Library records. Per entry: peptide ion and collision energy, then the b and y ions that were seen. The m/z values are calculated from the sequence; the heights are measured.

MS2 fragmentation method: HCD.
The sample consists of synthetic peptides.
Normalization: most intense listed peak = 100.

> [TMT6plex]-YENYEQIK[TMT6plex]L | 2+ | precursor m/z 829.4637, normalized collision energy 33
393.234 , 38 b1
489.360 , 58 y2
522.276 , 44 b2
602.444 , 21 y3
636.319 , 26 b3
730.502 , 27 y4
763.916 , 100 b8 2+
799.382 , 20 b4
859.545 , 21 y5
928.425 , 27 b5
1022.608 , 11 y6
1056.484 , 26 b6
1136.651 , 19 y7
1169.568 , 20 b7
1265.694 , 17 y8

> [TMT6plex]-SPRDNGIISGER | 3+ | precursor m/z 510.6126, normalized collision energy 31
175.119 , 77 y1
281.153 , 4 y5 2+
285.682 , 10 b3 2+
317.202 , 10 b1
343.195 , 37 b4 2+
361.183 , 8 y3
400.217 , 12 b5 2+
428.727 , 10 b6 2+
448.215 , 35 y4
485.269 , 21 b7 2+
541.811 , 25 b8 2+
561.299 , 56 y5
585.327 , 19 b9 2+
607.318 , 12 y11 2+
613.838 , 29 b10 2+
674.383 , 8 y6
678.359 , 100 b11 2+
685.383 , 2 b4
731.405 , 10 y7
845.448 , 15 y8
960.474 , 6 y9
969.531 , 2 b7

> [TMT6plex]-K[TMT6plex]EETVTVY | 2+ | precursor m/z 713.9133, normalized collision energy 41
182.081 , 10 y1
281.150 , 4 y2
473.784 , 100 b4 2+
523.318 , 49 b5 2+
573.842 , 30 b6 2+
587.428 , 9 b1
623.376 , 3 b7 2+
716.471 , 9 b2
845.513 , 20 b3
946.561 , 25 b4
1045.629 , 9 b5
1146.677 , 4 b6

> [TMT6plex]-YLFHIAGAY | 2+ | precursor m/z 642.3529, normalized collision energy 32
182.081 , 5 y1
253.118 , 3 y2
310.140 , 1 y3
381.177 , 2 y4
393.234 , 3 b1
395.726 , 100 b4 2+
452.268 , 19 b5 2+
487.787 , 16 b6 2+
494.261 , 1 y5
506.318 , 9 b2
516.297 , 28 b7 2+
551.816 , 8 b8 2+
653.386 , 70 b3
790.445 , 41 b4
903.529 , 4 b5
974.566 , 1 b6

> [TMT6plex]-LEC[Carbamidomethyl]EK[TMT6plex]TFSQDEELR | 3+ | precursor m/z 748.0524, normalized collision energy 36
175.119 , 60 y1
288.203 , 100 y2
343.254 , 27 b1
417.246 , 13 y3
472.297 , 20 b2
546.288 , 73 y4
559.818 , 20 b5 2+
610.341 , 20 b6 2+
683.876 , 33 b7 2+
727.392 , 13 b8 2+
741.393 , 20 y10 2+
761.370 , 20 b4
791.421 , 20 b9 2+
848.934 , 100 b10 2+
876.406 , 13 y7
885.930 , 20 y12 2+
913.456 , 47 b11 2+
950.451 , 33 y13 2+
977.977 , 73 b12 2+
1023.474 , 20 y8
1034.519 , 40 b13 2+
1124.522 , 13 y9

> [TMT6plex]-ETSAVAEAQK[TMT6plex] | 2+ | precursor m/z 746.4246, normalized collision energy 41
359.213 , 69 b1
376.276 , 100 y1
460.260 , 15 b2
504.334 , 46 y2
547.292 , 54 b3
575.371 , 54 y3
618.330 , 87 b4
704.414 , 20 y4
717.398 , 66 b5
775.451 , 49 y5
788.435 , 59 b6
917.478 , 70 b7
988.515 , 21 b8
1032.589 , 18 y8
1116.573 , 15 b9
1133.636 , 14 y9

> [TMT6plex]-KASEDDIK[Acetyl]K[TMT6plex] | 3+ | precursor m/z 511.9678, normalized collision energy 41
273.694 , 11 y2 2+
358.265 , 3 b1
376.276 , 100 y1
380.706 , 3 b5 2+
429.302 , 21 b2
438.219 , 5 b6 2+
516.334 , 8 b3
546.381 , 72 y2
645.377 , 6 b4
659.465 , 3 y3
760.404 , 9 b5
875.431 , 21 b6

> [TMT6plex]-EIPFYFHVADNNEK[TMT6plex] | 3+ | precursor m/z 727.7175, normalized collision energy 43
359.213 , 62 b1
376.276 , 31 y1
472.297 , 100 b2
505.318 , 13 y2
569.350 , 12 b3
578.301 , 1 y8 2+
582.308 , 4 b7 2+
619.361 , 10 y3
716.418 , 70 b4
733.404 , 19 y4
848.431 , 11 y5
879.481 , 58 b5
903.438 , 2 b13 2+
919.468 , 26 y6
1018.537 , 9 y7
1026.550 , 28 b6
1155.596 , 2 y8

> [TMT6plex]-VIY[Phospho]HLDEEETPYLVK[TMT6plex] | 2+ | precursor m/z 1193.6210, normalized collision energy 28
329.239 , 30 b1
376.276 , 100 y1
442.323 , 25 b2
475.344 , 38 y2
588.428 , 20 y3
685.352 , 25 b3
751.492 , 5 y4
769.852 , 4 b10 2+
822.411 , 19 b4
848.544 , 71 y5
851.448 , 2 y12 2+
899.911 , 7 b12 2+
935.495 , 20 b5
949.592 , 30 y6
956.453 , 5 b13 2+
972.963 , 6 y13 2+
1005.987 , 4 b14 2+
1029.505 , 10 y14 2+
1050.522 , 44 b6
1078.635 , 14 y7
1179.565 , 16 b7
1207.677 , 12 y8
1308.607 , 8 b8
1336.720 , 20 y9
1437.650 , 9 b9
1451.747 , 8 y10
1538.698 , 6 b10
1564.831 , 3 y11

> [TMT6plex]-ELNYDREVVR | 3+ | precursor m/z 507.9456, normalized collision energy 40
175.119 , 100 y1
274.187 , 17 y2
329.703 , 61 y5 2+
359.213 , 59 b1
373.256 , 28 y3
387.217 , 3 y6 2+
468.749 , 6 y7 2+
472.297 , 49 b2
502.298 , 36 y4
510.769 , 19 b6 2+
525.770 , 5 y8 2+
575.291 , 48 b7 2+
582.312 , 29 y9 2+
586.340 , 68 b3
624.825 , 22 b8 2+
658.399 , 4 y5
674.359 , 12 b9 2+
749.403 , 10 b4
864.430 , 24 b5
1163.617 , 5 y9
1248.642 , 1 b8

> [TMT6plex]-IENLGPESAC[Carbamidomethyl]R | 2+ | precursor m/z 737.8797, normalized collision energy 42
175.119 , 74 y1
335.150 , 15 y2
343.254 , 59 b1
406.187 , 15 y3
472.297 , 67 b2
493.219 , 62 y4
586.340 , 100 b3
622.261 , 4 y5
699.424 , 33 b4
719.314 , 17 y6
756.445 , 67 b5
776.336 , 29 y7
853.498 , 2 b6
889.420 , 12 y8
982.541 , 10 b7
1003.463 , 23 y9
1069.573 , 4 b8
1132.505 , 16 y10
1140.610 , 3 b9